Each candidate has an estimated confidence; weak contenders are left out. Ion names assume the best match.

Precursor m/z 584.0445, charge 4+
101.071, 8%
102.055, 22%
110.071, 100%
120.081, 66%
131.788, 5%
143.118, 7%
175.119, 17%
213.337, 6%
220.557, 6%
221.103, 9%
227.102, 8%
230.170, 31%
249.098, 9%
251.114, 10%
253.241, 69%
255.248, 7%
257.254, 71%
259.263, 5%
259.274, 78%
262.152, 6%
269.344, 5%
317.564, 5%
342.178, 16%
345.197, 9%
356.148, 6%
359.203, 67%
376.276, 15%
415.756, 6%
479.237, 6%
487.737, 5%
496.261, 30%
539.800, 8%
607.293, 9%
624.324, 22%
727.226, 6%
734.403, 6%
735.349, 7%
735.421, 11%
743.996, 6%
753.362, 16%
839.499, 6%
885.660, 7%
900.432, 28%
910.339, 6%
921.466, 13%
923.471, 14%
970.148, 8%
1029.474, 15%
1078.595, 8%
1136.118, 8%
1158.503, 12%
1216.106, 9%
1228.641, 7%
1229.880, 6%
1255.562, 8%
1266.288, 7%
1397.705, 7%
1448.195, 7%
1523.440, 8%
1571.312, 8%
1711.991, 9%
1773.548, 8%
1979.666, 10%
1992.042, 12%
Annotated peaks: 101.071 -> Q immonium, 102.055 -> E immonium, 110.071 -> H immonium, 120.081 -> F immonium, 175.119 -> y1, 227.102 -> internal-PE, 230.170 -> whole tag, 262.152 -> y2, 342.178 -> y3-17, 345.197 -> b1, 356.148 -> internal-PEE, 359.203 -> y3, 479.237 -> y4-17, 496.261 -> y4, 539.800 -> b6^2+, 607.293 -> y5-17, 624.324 -> y5, 735.349 -> y6-18, 753.362 -> y6, 900.432 -> y7, 1029.474 -> y8, 1078.595 -> b6, 1255.562 -> y10
Likeliest peptide: (+229.16)-DGGK(+229.16)FDPEEFEQHPSR (99%)
Error: -0.0 ppm
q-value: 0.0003
From protein: Alpha-aminoadipic semialdehyde synthase (MGAL_10B066586, A0A8B6BGG4)
Species: Mytilus galloprovincialis
Order taken from the database: G2-D6, P7-E8

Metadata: This one is from Mytilus galloprovincialis. Sample details: run type: fraction series; material: gills; mixed conditions: control, solvent control (acetone) and TDCPP 10 µg/L at 7 and 28 days; extract: high pH reversed-phase peptide fraction; fraction: fraction 4. Peptides were produced with trypsin as the protease. The instrument was LTQ Orbitrap Elite.